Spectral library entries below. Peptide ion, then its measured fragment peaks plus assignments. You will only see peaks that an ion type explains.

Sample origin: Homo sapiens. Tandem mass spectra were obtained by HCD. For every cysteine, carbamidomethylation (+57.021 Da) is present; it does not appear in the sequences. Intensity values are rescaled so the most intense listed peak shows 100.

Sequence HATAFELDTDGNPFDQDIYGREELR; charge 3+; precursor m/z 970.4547
175.12 ; intensité 16.0 <y1>
181.11 ; intensité 36.4 <a2>
209.10 ; intensité 88.7 <b2>
288.20 ; intensité 27.8 <y2>
310.15 ; intensité 12.8 <b3>
363.18 ; intensité 6.5 <b4-18>
381.19 ; intensité 13.0 <b4>
518.28 ; intensité 14.5 <y8^2+>
528.26 ; intensité 7.6 <b5>
639.82 ; intensité 38.0 <y10^2+>
657.29 ; intensité 10.1 <b6>
742.39 ; intensité 8.0 <y6-17>
819.40 ; intensité 18.2 <y13^2+>
904.93 ; intensité 100.0 <y15^2+>
964.45 ; intensité 8.7 <prec-18^3+>
1012.97 ; intensité 36.3 <y17^2+>
1035.56 ; intensité 11.5 <y8>
1070.48 ; intensité 14.5 <y18^2+>
1127.02 ; intensité 24.4 <y19^2+>
1133.56 ; intensité 6.6 <y9-17>
1191.54 ; intensité 16.1 <y20^2+>
1265.08 ; intensité 25.8 <y21^2+>
1278.64 ; intensité 17.3 <y10>
1300.59 ; intensité 26.0 <y22^2+>
1342.11 ; intensité 17.1 <y23-18^2+>
1351.12 ; intensité 71.5 <y23^2+>
1377.64 ; intensité 11.2 <y24-18^2+>
1386.63 ; intensité 36.5 <y24^2+>
Confidence: 99%

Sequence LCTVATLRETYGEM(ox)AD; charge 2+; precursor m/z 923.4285
136.08 ; intensité 34.5 <imm(Y)>
191.09 ; intensité 13.0 <M(ox)A-28 internal>
201.12 ; intensité 12.3 <TV internal>
219.08 ; intensité 26.6 <M(ox)A internal>
246.13 ; intensité 21.3 <a2>
274.12 ; intensité 85.4 <b2>
334.11 ; intensité 50.9 <y3-18>
350.14 ; intensité 12.6 <YGE internal>
352.12 ; intensité 75.6 <y3>
357.16 ; intensité 41.9 <b3-18>
375.17 ; intensité 46.6 <b3>
405.14 ; intensité 20.4 <GEM(ox)A internal>
456.23 ; intensité 31.9 <b4-18>
497.17 ; intensité 13.1 <YGEM(ox) internal>
538.18 ; intensité 24.2 <y5>
628.31 ; intensité 13.3 <b6-18>
701.24 ; intensité 33.1 <y6>
738.86 ; intensité 12.2 <b13-18^2+>
747.86 ; intensité 14.9 <b13^2+>
821.38 ; intensité 12.7 <b14^2+>
891.42 ; intensité 25.2 <prec-64^2+>
891.92 ; intensité 33.6 <prec-64^2+ isotope>
915.51 ; intensité 19.8 <b8>
1087.44 ; intensité 33.5 <y9>
1145.60 ; intensité 50.8 <b10>
1200.52 ; intensité 24.8 <y10>
1301.58 ; intensité 46.2 <y11>
1308.65 ; intensité 100.0 <b11>
1365.68 ; intensité 19.9 <b12>
1372.60 ; intensité 62.2 <y12>
1471.67 ; intensité 23.7 <y13>
1494.72 ; intensité 51.7 <b13>
1572.73 ; intensité 38.0 <y14>
Confidence: 99%

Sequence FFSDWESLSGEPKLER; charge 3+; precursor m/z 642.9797
120.08 ; intensité 100.0 <imm(F)>
159.09 ; intensité 22.0 <imm(W)>
173.13 ; intensité 2.9 <SL-28 internal>
175.12 ; intensité 6.0 <y1>
201.12 ; intensité 1.7 <SL internal>
203.07 ; intensité 1.3 <SD internal>
207.11 ; intensité 1.4 <FS-28 internal>
226.15 ; intensité 1.5 <PK internal>
235.11 ; intensité 2.0 <FS internal>
267.15 ; intensité 43.0 <a2>
274.12 ; intensité 2.0 <DW-28 internal>
288.13 ; intensité 1.2 <WE-28 internal>
295.14 ; intensité 8.7 <b2>
302.11 ; intensité 3.1 <DW internal>
304.16 ; intensité 1.5 <y2>
316.13 ; intensité 4.3 <WE internal>
321.70 ; intensité 3.5 <y5^2+>
332.12 ; intensité 1.4 <FSD-18 internal>
350.13 ; intensité 1.9 <FSD internal>
371.13 ; intensité 1.6 <SDW-18 internal>
382.18 ; intensité 1.2 <b3>
385.15 ; intensité 1.1 <WES-18 internal>
389.15 ; intensité 4.6 <SDW internal>
403.16 ; intensité 1.9 <WES internal>
414.73 ; intensité 1.0 <y7^2+>
417.25 ; intensité 2.1 <y3>
458.25 ; intensité 3.4 <y8^2+>
514.79 ; intensité 2.3 <y9^2+>
518.19 ; intensité 2.9 <SDWE internal>
558.30 ; intensité 5.0 <y10^2+>
613.82 ; intensité 2.1 <y11-18^2+>
622.83 ; intensité 5.8 <y11^2+>
715.87 ; intensité 5.5 <y12^2+>
771.44 ; intensité 1.1 <y6>
773.38 ; intensité 2.7 <y13^2+>
807.89 ; intensité 1.8 <y14-18^2+>
816.90 ; intensité 7.9 <y14^2+>
828.46 ; intensité 10.7 <y7>
890.43 ; intensité 1.6 <y15^2+>
897.47 ; intensité 1.1 <y8-18>
898.47 ; intensité 1.2 <y8-17>
915.49 ; intensité 21.4 <y8>
1028.57 ; intensité 6.8 <y9>
1115.60 ; intensité 13.5 <y10>
1244.66 ; intensité 4.8 <y11>
Confidence: 99%